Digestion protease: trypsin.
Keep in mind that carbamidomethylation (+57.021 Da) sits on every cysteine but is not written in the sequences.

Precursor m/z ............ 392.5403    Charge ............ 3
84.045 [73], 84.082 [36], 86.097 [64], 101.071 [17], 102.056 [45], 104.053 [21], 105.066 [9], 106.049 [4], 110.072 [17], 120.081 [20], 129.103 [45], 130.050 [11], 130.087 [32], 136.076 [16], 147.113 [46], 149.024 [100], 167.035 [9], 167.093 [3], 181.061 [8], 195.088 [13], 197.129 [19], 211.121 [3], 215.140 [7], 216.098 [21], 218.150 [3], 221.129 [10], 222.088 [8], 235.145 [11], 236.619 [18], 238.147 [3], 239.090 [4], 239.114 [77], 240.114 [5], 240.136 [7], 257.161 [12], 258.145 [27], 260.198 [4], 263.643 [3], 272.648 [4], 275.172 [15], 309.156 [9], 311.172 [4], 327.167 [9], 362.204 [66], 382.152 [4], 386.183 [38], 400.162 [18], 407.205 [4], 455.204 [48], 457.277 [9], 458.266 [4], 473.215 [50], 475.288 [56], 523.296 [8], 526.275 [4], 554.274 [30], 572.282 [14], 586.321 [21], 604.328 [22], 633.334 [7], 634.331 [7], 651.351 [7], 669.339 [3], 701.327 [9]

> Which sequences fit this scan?
THFSVELSQK (confidence 0.99)

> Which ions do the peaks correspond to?
147.113 is y1, 275.172 is y2, 362.204 is y3, 475.288 is y4, 238.147 is y4²⁺, 604.328 is y5, 239.114 is b2, 386.183 is b3, 473.215 is b4, 572.282 is b5, 701.327 is b6, 129.103 is y1-H2O, 130.087 is y1-NH3, 257.161 is y2-H2O, 258.145 is y2-NH3, 457.277 is y4-H2O, 458.266 is y4-NH3, 586.321 is y5-H2O, 455.204 is b4-H2O, 554.274 is b5-H2O, 211.121 is a2, 216.098 is internal SQ, 84.045 is immonium E-H2O, 84.082 is immonium K-NH3, 86.097 is immonium L/I, 101.071 is immonium Q, 102.056 is immonium E, 110.072 is immonium H, 120.081 is immonium F

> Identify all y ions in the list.
y1, y2, y3, y4 and y5.

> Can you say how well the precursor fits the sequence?
The calculated m/z is 392.5400, so the error is +0.7 ppm.

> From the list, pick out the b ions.
b2, b3, b4, b5 and b6.

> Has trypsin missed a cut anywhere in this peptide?
Missed sites: 0.